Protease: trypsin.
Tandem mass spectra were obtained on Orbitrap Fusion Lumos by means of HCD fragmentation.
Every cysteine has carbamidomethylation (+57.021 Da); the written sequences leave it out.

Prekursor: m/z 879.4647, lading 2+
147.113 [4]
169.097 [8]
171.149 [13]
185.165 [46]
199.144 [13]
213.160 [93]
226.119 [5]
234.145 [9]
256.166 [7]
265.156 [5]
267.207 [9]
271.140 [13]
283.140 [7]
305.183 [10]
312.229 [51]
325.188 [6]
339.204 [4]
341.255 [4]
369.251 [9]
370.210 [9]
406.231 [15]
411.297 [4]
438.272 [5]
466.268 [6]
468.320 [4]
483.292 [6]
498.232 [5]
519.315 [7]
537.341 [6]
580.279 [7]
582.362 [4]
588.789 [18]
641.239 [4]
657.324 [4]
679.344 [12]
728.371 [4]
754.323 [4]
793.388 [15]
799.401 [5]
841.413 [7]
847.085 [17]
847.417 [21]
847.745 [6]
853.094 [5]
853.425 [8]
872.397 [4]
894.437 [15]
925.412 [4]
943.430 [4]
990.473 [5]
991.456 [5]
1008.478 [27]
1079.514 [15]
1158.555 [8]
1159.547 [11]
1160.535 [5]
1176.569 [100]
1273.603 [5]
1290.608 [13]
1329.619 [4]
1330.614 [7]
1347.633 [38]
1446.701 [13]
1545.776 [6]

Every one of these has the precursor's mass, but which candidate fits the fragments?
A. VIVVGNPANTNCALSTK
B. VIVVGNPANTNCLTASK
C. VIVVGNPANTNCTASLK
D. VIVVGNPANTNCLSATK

B
A count of matched b and y ions gives 18 for A, 21 for B, 18 for C and 19 for D.

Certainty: 0.99
Annotated peaks: y11 at 1176.569; b2 at 213.160; b3 at 312.229; a2 at 185.165; y13 at 1347.633; y9 at 1008.478; y11^2 at 588.789; y4 at 406.231; y7 at 793.388; y8 at 894.437; y10 at 1079.514; y12 at 1290.608; int. VGN at 271.140; int. VV at 199.144; int. VV-CO at 171.149; y14 at 1446.701; y6 at 679.344; y11-NH3 at 1159.547; y3 at 305.183; int. IVVG at 369.251; int. VVGN at 370.210; y2 at 234.145; y11-H2O at 1158.555; int. PA at 169.097; y13-NH3 at 1330.614; y11-NH3^2 at 580.279; int. VVG at 256.166; int. NPA at 283.140; y5 at 519.315; y15 at 1545.776; y9-NH3 at 991.456; y9-H2O at 990.473; int. PANTN at 498.232; b5 at 468.320; b6 at 582.362; y1 at 147.113; y13-H2O at 1329.619; b4 at 411.297